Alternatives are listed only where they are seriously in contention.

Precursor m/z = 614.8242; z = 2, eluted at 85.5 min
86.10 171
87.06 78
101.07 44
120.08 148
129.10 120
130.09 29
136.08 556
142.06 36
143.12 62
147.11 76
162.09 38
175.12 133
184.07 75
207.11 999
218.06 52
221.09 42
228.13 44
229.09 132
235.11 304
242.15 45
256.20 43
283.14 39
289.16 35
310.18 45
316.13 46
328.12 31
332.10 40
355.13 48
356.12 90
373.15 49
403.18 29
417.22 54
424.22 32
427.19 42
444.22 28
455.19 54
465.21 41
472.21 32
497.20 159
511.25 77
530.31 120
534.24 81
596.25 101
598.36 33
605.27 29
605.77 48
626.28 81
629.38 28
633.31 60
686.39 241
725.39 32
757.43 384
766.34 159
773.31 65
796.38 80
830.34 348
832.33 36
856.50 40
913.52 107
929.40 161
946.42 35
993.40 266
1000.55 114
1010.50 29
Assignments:
m/z 175.12: y1
m/z 289.16: y2
m/z 417.22: y3
m/z 530.31: y4
m/z 686.39: y6
m/z 757.43: y7
m/z 856.50: y8
m/z 913.52: y9
m/z 1000.55: y10
m/z 229.09: b2
m/z 316.13: b3
m/z 373.15: b4
m/z 472.21: b5
m/z 355.13: b4-H2O
m/z 356.12: b4-NH3
m/z 455.19: b5-NH3
m/z 87.06: a1
m/z 444.22: a5
m/z 228.13: GVA internal
m/z 86.10: imm(L/I)
m/z 101.07: imm(Q)
Assignment: (cam)-GNSGVAGVIQNR
Estimated confidence: leaning

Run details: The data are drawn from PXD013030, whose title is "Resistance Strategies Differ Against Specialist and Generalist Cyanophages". The peptides result from digestion with trypsin. Measured on Q Exactive (HCD).